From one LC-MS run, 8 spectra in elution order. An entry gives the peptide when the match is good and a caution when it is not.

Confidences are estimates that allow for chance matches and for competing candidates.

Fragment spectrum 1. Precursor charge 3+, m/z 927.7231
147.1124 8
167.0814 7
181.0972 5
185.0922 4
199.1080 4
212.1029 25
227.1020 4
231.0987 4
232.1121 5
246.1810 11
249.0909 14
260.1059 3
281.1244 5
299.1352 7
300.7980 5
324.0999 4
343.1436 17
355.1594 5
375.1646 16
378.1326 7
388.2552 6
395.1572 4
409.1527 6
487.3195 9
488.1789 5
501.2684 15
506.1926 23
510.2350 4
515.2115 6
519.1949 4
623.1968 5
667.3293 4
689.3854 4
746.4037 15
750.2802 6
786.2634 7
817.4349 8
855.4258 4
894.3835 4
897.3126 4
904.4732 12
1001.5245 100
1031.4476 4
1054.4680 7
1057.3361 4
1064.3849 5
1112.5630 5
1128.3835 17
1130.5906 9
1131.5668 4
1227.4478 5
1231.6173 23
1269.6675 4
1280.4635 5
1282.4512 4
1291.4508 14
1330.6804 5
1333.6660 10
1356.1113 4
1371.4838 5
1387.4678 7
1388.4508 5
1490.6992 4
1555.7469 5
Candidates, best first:
  M[Oxidation]TEQPMM[Dioxidation]C[Carbamidomethyl]AYC[Carbamidomethyl]VTEPSAGSDVAGIK	50%
  M[Oxidation]TEQPM[Dioxidation]MC[Carbamidomethyl]AYC[Carbamidomethyl]VTEPSAGSDVAGIK	40%
These differ only in where the modification sits.
Peak annotations, taking the likeliest candidate:
147.1124 8 y1
167.0814 7 ?
181.0972 5 ?
185.0922 4 b2-CH4SO
199.1080 4 internal-EP-CO
212.1029 25 ?
227.1020 4 internal-EP
231.0987 4 internal-TE
232.1121 5 internal-C[Carbamidomethyl]V-CO
246.1810 11 ?
249.0909 14 b2
260.1059 3 internal-C[Carbamidomethyl]V
281.1244 5 ?
299.1352 7 ?
300.7980 5 ?
324.0999 4 internal-YC[Carbamidomethyl]
343.1436 17 ?
355.1594 5 internal-EQP
375.1646 16 ?
378.1326 7 b3
388.2552 6 y4
395.1572 4 ?
409.1527 6 ?
487.3195 9 y5
488.1789 5 b4-H2O
501.2684 15 y11^2
506.1926 23 b4
510.2350 4 ?
515.2115 6 internal-PSAGSD
519.1949 4 ?
623.1968 5 internal-PMM[Dioxidation]C[Carbamidomethyl]A
667.3293 4 ?
689.3854 4 y7
746.4037 15 y8
750.2802 6 ?
786.2634 7 internal-PMM[Dioxidation]C[Carbamidomethyl]AY
817.4349 8 y9
855.4258 4 ?
894.3835 4 ?
897.3126 4 b7
904.4732 12 y10
1001.5245 100 y11
1031.4476 4 ?
1054.4680 7 ?
1057.3361 4 b8
1064.3849 5 b9-CH4SO
1112.5630 5 y12-H2O
1128.3835 17 b9
1130.5906 9 ?
1131.5668 4 ?
1227.4478 5 b10-CH4SO
1231.6173 23 y13
1269.6675 4 ?
1280.4635 5 ?
1282.4512 4 ?
1291.4508 14 b10
1330.6804 5 y14
1333.6660 10 ?
1356.1113 4 ?
1371.4838 5 ?
1387.4678 7 ?
1388.4508 5 ?
1490.6992 4 y15
1555.7469 5 ?

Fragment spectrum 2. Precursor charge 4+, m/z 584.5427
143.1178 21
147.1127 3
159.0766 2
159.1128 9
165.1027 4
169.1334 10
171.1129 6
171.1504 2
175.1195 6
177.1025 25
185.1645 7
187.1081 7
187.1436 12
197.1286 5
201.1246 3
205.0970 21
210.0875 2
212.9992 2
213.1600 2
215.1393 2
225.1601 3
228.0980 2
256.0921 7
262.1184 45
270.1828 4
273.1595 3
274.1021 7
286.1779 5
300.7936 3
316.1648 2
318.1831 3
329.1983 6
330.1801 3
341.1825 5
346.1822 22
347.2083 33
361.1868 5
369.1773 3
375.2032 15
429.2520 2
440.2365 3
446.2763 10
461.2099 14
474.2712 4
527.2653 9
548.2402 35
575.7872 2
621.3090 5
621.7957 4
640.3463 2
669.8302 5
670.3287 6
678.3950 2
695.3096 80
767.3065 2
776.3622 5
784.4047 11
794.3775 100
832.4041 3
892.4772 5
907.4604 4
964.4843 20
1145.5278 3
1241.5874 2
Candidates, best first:
  N[Ammonia-loss]GTISVVLGGDHSM[Oxidation]AIGSISGHAR	35%
Peak annotations:
143.1178 21 ?
147.1127 3 ?
159.0766 2 ?
159.1128 9 ?
165.1027 4 ?
169.1334 10 ?
171.1129 6 ?
171.1504 2 ?
175.1195 6 y1
177.1025 25 ?
185.1645 7 ?
187.1081 7 ?
187.1436 12 ?
197.1286 5 ?
201.1246 3 ?
205.0970 21 ?
210.0875 2 ?
212.9992 2 ?
213.1600 2 ?
215.1393 2 ?
225.1601 3 ?
228.0980 2 a3
256.0921 7 b3
262.1184 45 ?
270.1828 4 ?
273.1595 3 ?
274.1021 7 ?
286.1779 5 ?
300.7936 3 ?
316.1648 2 ?
318.1831 3 ?
329.1983 6 ?
330.1801 3 ?
341.1825 5 a4
346.1822 22 ?
347.2083 33 ?
361.1868 5 ?
369.1773 3 b4
375.2032 15 ?
429.2520 2 ?
440.2365 3 y4
446.2763 10 ?
461.2099 14 ?
474.2712 4 ?
527.2653 9 y5
548.2402 35 ?
575.7872 2 ?
621.3090 5 ?
621.7957 4 ?
640.3463 2 y6
669.8302 5 ?
670.3287 6 y13^2
678.3950 2 ?
695.3096 80 ?
767.3065 2 ?
776.3622 5 b16^2
784.4047 11 y8
794.3775 100 ?
832.4041 3 y17-H2O^2
892.4772 5 ?
907.4604 4 ?
964.4843 20 ?
1145.5278 3 ?
1241.5874 2 ?

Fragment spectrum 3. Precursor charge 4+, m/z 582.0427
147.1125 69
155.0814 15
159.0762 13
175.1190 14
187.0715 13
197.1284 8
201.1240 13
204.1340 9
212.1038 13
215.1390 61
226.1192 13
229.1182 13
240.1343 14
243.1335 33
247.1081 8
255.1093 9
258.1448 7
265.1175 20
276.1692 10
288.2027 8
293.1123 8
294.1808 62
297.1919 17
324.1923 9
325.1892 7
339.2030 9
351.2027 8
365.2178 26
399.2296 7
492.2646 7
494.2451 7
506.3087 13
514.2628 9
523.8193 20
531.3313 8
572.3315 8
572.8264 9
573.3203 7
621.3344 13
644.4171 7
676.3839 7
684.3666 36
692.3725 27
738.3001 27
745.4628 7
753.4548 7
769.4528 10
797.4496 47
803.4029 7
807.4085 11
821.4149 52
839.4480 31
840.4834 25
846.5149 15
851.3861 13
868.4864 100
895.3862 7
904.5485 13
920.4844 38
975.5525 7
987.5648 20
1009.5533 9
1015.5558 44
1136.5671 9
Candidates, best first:
  AADHVEDLPGALS[Formyl]TLSDLHAHK	25%
  AADHVEDLPGALST[Formyl]LSDLHAHK	15%
These differ only in where the modification sits.
Peak annotations, taking the likeliest candidate:
147.1125 69 y1
155.0814 15 ?
159.0762 13 ?
175.1190 14 ?
187.0715 13 ?
197.1284 8 ?
201.1240 13 ?
204.1340 9 ?
212.1038 13 ?
215.1390 61 ?
226.1192 13 ?
229.1182 13 ?
240.1343 14 ?
243.1335 33 ?
247.1081 8 ?
255.1093 9 ?
258.1448 7 ?
265.1175 20 ?
276.1692 10 ?
288.2027 8 ?
293.1123 8 ?
294.1808 62 ?
297.1919 17 ?
324.1923 9 ?
325.1892 7 ?
339.2030 9 ?
351.2027 8 ?
365.2178 26 ?
399.2296 7 ?
492.2646 7 y4
494.2451 7 b5
506.3087 13 ?
514.2628 9 ?
523.8193 20 ?
531.3313 8 ?
572.3315 8 ?
572.8264 9 ?
573.3203 7 ?
621.3344 13 ?
644.4171 7 ?
676.3839 7 ?
684.3666 36 ?
692.3725 27 ?
738.3001 27 b7
745.4628 7 ?
753.4548 7 ?
769.4528 10 ?
797.4496 47 ?
803.4029 7 b16^2
807.4085 11 y7
821.4149 52 ?
839.4480 31 ?
840.4834 25 ?
846.5149 15 ?
851.3861 13 b8
868.4864 100 ?
895.3862 7 ?
904.5485 13 ?
920.4844 38 y8
975.5525 7 ?
987.5648 20 ?
1009.5533 9 ?
1015.5558 44 ?
1136.5671 9 y10

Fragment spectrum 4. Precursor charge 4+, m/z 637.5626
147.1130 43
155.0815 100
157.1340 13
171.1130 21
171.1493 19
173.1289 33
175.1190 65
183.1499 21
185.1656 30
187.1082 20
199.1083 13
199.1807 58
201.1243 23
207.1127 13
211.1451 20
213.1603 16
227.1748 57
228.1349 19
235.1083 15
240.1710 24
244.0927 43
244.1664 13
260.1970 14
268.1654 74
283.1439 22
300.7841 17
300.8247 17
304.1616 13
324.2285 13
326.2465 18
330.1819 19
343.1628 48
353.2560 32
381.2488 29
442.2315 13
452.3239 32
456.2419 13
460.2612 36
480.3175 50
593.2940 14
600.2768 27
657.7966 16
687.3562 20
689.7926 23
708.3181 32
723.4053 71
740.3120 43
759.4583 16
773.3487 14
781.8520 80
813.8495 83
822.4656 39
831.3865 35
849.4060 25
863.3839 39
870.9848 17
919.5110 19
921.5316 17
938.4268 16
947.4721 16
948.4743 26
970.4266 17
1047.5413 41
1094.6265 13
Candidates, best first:
  GPLLVQDVVFTDEM[Oxidation]AH[Carbamidomethyl]FDRER	60%
  GPLLVQDVVFTDE[Carbamidomethyl]M[Oxidation]AHFDRER	5%
These differ only in where the modification sits.
Peak annotations, taking the likeliest candidate:
147.1130 43 ?
155.0815 100 b2
157.1340 13 ?
171.1130 21 ?
171.1493 19 ?
173.1289 33 ?
175.1190 65 y1
183.1499 21 ?
185.1656 30 ?
187.1082 20 ?
199.1083 13 ?
199.1807 58 ?
201.1243 23 ?
207.1127 13 ?
211.1451 20 ?
213.1603 16 ?
227.1748 57 ?
228.1349 19 ?
235.1083 15 ?
240.1710 24 a3
244.0927 43 ?
244.1664 13 ?
260.1970 14 ?
268.1654 74 b3
283.1439 22 ?
300.7841 17 ?
300.8247 17 ?
304.1616 13 y2
324.2285 13 internal-PLL
326.2465 18 ?
330.1819 19 ?
343.1628 48 internal-VQD
353.2560 32 a4
381.2488 29 b4
442.2315 13 internal-VQDV
452.3239 32 a5
456.2419 13 internal-LVQD
460.2612 36 y3
480.3175 50 b5
593.2940 14 ?
600.2768 27 ?
657.7966 16 y10-CH4SO^2
687.3562 20 ?
689.7926 23 y10^2
708.3181 32 y11-CH4SO^2
723.4053 71 b7
740.3120 43 y11^2
759.4583 16 ?
773.3487 14 ?
781.8520 80 y12-CH4SO^2
813.8495 83 y12^2
822.4656 39 b8
831.3865 35 y13-CH4SO^2
849.4060 25 ?
863.3839 39 y13^2
870.9848 17 ?
919.5110 19 ?
921.5316 17 b9
938.4268 16 y15-CH4SO^2
947.4721 16 ?
948.4743 26 ?
970.4266 17 y15^2
1047.5413 41 ?
1094.6265 13 ?

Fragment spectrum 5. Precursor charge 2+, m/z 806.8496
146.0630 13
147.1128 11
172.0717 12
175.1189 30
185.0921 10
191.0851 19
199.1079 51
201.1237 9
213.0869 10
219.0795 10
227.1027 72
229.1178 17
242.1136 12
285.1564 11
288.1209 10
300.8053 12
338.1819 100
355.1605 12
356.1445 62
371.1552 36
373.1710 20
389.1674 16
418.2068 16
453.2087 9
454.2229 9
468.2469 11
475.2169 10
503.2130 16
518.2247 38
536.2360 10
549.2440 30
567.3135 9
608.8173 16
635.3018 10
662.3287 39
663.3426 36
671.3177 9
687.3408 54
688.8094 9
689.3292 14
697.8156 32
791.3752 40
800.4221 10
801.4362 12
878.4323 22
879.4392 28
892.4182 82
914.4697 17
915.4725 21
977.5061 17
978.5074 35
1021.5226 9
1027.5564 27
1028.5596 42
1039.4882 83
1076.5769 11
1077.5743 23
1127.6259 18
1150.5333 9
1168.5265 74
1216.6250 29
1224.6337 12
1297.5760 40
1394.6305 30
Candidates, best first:
  MSPEEFTEIMNQ[Deamidated]R	70%
  MSPEEFTEIMN[Deamidated]QR	25%
These differ only in where the modification sits.
Peak annotations, taking the likeliest candidate:
146.0630 13 ?
147.1128 11 ?
172.0717 12 ?
175.1189 30 y1
185.0921 10 ?
191.0851 19 a2
199.1079 51 ?
201.1237 9 ?
213.0869 10 ?
219.0795 10 b2
227.1027 72 ?
229.1178 17 ?
242.1136 12 ?
285.1564 11 ?
288.1209 10 ?
300.8053 12 ?
338.1819 100 ?
355.1605 12 ?
356.1445 62 internal-PEE
371.1552 36 ?
373.1710 20 ?
389.1674 16 ?
418.2068 16 y3
453.2087 9 ?
454.2229 9 ?
468.2469 11 ?
475.2169 10 ?
503.2130 16 internal-PEEF
518.2247 38 ?
536.2360 10 ?
549.2440 30 y4
567.3135 9 ?
608.8173 16 ?
635.3018 10 ?
662.3287 39 y5
663.3426 36 ?
671.3177 9 ?
687.3408 54 ?
688.8094 9 y11-H2O^2
689.3292 14 ?
697.8156 32 y11^2
791.3752 40 y6
800.4221 10 ?
801.4362 12 ?
878.4323 22 ?
879.4392 28 ?
892.4182 82 y7
914.4697 17 ?
915.4725 21 ?
977.5061 17 ?
978.5074 35 ?
1021.5226 9 ?
1027.5564 27 ?
1028.5596 42 ?
1039.4882 83 y8
1076.5769 11 ?
1077.5743 23 ?
1127.6259 18 ?
1150.5333 9 ?
1168.5265 74 y9
1216.6250 29 ?
1224.6337 12 ?
1297.5760 40 y10
1394.6305 30 y11

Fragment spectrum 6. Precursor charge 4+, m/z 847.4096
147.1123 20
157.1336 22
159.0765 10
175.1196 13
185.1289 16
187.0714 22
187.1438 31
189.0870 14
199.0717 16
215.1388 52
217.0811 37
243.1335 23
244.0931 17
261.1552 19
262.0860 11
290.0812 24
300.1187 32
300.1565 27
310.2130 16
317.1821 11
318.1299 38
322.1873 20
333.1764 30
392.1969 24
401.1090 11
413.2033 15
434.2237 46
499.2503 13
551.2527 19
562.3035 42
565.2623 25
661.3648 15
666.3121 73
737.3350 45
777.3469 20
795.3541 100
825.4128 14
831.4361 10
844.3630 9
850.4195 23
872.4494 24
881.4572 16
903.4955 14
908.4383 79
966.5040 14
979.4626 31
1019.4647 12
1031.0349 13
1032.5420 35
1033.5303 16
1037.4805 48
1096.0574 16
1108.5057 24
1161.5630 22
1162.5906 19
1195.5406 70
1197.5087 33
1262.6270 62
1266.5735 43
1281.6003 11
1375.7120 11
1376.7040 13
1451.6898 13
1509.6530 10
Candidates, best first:
  LTITYGSK[Carbamidomethyl]VIHNEFTLGEEC[Carbamidomethyl]ELETMTGEK	20%
  LTITYGSKVIH[Carbamidomethyl]NEFTLGEEC[Carbamidomethyl]ELETMTGEK	15%
These differ only in where the modification sits.
Peak annotations, taking the likeliest candidate:
147.1123 20 y1
157.1336 22 ?
159.0765 10 ?
175.1196 13 ?
185.1289 16 ?
187.0714 22 ?
187.1438 31 a2
189.0870 14 ?
199.0717 16 ?
215.1388 52 b2
217.0811 37 ?
243.1335 23 ?
244.0931 17 ?
261.1552 19 ?
262.0860 11 ?
290.0812 24 ?
300.1187 32 ?
300.1565 27 internal-LGE
310.2130 16 b3-H2O
317.1821 11 ?
318.1299 38 ?
322.1873 20 ?
333.1764 30 y3
392.1969 24 ?
401.1090 11 ?
413.2033 15 ?
434.2237 46 y4
499.2503 13 ?
551.2527 19 ?
562.3035 42 ?
565.2623 25 y5
661.3648 15 ?
666.3121 73 y6
737.3350 45 ?
777.3469 20 y7-H2O
795.3541 100 y7
825.4128 14 ?
831.4361 10 ?
844.3630 9 ?
850.4195 23 ?
872.4494 24 b15-H2O^2
881.4572 16 b15^2
903.4955 14 b8-H2O
908.4383 79 y8
966.5040 14 ?
979.4626 31 ?
1019.4647 12 y9-H2O
1031.0349 13 b18^2
1032.5420 35 ?
1033.5303 16 ?
1037.4805 48 y9
1096.0574 16 ?
1108.5057 24 ?
1161.5630 22 ?
1162.5906 19 ?
1195.5406 70 ?
1197.5087 33 y10
1262.6270 62 ?
1266.5735 43 ?
1281.6003 11 ?
1375.7120 11 ?
1376.7040 13 ?
1451.6898 13 ?
1509.6530 10 ?

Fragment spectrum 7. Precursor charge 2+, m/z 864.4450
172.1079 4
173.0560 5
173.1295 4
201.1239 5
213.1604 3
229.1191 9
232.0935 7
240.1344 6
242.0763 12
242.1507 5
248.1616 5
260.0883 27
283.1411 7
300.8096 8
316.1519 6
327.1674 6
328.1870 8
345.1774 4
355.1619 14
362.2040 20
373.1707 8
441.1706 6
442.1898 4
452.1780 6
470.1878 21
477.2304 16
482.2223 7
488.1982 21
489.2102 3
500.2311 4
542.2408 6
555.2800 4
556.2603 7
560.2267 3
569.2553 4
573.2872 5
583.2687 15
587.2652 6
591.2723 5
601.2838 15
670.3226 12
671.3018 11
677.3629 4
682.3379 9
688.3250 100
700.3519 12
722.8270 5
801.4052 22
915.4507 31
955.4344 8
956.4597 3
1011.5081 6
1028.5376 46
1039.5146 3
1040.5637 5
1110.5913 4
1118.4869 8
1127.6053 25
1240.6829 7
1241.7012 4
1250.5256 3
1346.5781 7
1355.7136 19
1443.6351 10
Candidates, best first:
  DGSIDLVINLPNN[Deamidated]NTK	95%
Peak annotations:
172.1079 4 ?
173.0560 5 b2
173.1295 4 internal-SI-CO
201.1239 5 internal-SI
213.1604 3 internal-LV
229.1191 9 internal-ID
232.0935 7 a3
240.1344 6 ?
242.0763 12 b3-H2O
242.1507 5 ?
248.1616 5 y2
260.0883 27 b3
283.1411 7 ?
300.8096 8 ?
316.1519 6 internal-SID
327.1674 6 ?
328.1870 8 internal-DLV
345.1774 4 y3-NH3
355.1619 14 b4-H2O
362.2040 20 y3
373.1707 8 b4
441.1706 6 internal-PNN[Deamidated]N
442.1898 4 ?
452.1780 6 ?
470.1878 21 b5-H2O
477.2304 16 y4
482.2223 7 ?
488.1982 21 b5
489.2102 3 ?
500.2311 4 ?
542.2408 6 ?
555.2800 4 ?
556.2603 7 ?
560.2267 3 ?
569.2553 4 ?
573.2872 5 a6
583.2687 15 b6-H2O
587.2652 6 ?
591.2723 5 y5
601.2838 15 b6
670.3226 12 y6-H2O
671.3018 11 y6-NH3
677.3629 4 ?
682.3379 9 b7-H2O
688.3250 100 y6
700.3519 12 b7
722.8270 5 ?
801.4052 22 y7
915.4507 31 y8
955.4344 8 ?
956.4597 3 ?
1011.5081 6 y9-NH3
1028.5376 46 y9
1039.5146 3 ?
1040.5637 5 b10
1110.5913 4 y10-NH3
1118.4869 8 ?
1127.6053 25 y10
1240.6829 7 y11
1241.7012 4 ?
1250.5256 3 ?
1346.5781 7 ?
1355.7136 19 y12
1443.6351 10 ?

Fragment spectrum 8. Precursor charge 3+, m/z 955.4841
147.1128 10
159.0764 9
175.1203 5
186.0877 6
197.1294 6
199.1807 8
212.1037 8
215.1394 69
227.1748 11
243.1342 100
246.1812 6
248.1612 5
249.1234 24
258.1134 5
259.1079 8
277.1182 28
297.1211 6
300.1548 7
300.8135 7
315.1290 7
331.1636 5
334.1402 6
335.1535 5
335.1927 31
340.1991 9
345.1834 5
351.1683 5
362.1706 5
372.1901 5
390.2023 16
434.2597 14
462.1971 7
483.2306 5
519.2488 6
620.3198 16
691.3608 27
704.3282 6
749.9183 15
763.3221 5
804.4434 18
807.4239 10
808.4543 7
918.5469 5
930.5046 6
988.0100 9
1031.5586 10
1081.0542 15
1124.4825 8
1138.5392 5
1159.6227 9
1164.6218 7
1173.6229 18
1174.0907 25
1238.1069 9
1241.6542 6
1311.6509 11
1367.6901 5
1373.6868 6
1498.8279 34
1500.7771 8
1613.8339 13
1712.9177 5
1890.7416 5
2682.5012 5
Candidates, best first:
  IEFEGQSVDFVDPNKQNLIAE[Carbamidomethyl]VSTK	90%
Peak annotations:
147.1128 10 y1
159.0764 9 ?
175.1203 5 ?
186.0877 6 internal-GQ
197.1294 6 ?
199.1807 8 internal-LI-CO
212.1037 8 internal-PN
215.1394 69 a2
227.1748 11 internal-LI
243.1342 100 b2
246.1812 6 ?
248.1612 5 y2
249.1234 24 internal-EF-CO
258.1134 5 ?
259.1079 8 internal-EF-H2O
277.1182 28 internal-EF
297.1211 6 internal-EGQ-H2O
300.1548 7 ?
300.8135 7 ?
315.1290 7 internal-EGQ
331.1636 5 ?
334.1402 6 internal-FEG
335.1535 5 ?
335.1927 31 y3
340.1991 9 internal-PNK
345.1834 5 ?
351.1683 5 ?
362.1706 5 internal-VDF
372.1901 5 b3-H2O
390.2023 16 b3
434.2597 14 y4
462.1971 7 internal-FEGQ
483.2306 5 ?
519.2488 6 b4
620.3198 16 y5
691.3608 27 y6
704.3282 6 b6
749.9183 15 y13^2
763.3221 5 ?
804.4434 18 y7
807.4239 10 y14^2
808.4543 7 ?
918.5469 5 ?
930.5046 6 y16^2
988.0100 9 y17^2
1031.5586 10 y9
1081.0542 15 y19^2
1124.4825 8 ?
1138.5392 5 ?
1159.6227 9 y10
1164.6218 7 ?
1173.6229 18 y21^2
1174.0907 25 ?
1238.1069 9 y22^2
1241.6542 6 ?
1311.6509 11 y23^2
1367.6901 5 y24-NH3^2
1373.6868 6 ?
1498.8279 34 y13
1500.7771 8 ?
1613.8339 13 y14
1712.9177 5 y15
1890.7416 5 ?
2682.5012 5 ?

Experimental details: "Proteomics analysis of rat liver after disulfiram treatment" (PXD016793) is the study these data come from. Biological source: Rattus norvegicus. The sample: strain: Sprague-Dawley; material: liver; treatment: none (standard diet alone); dose: 0 mg/kg body weight; medium: standard diet; time: 12 weeks. The proteins underwent trypsin digestion. Setup: Q Exactive, HCD.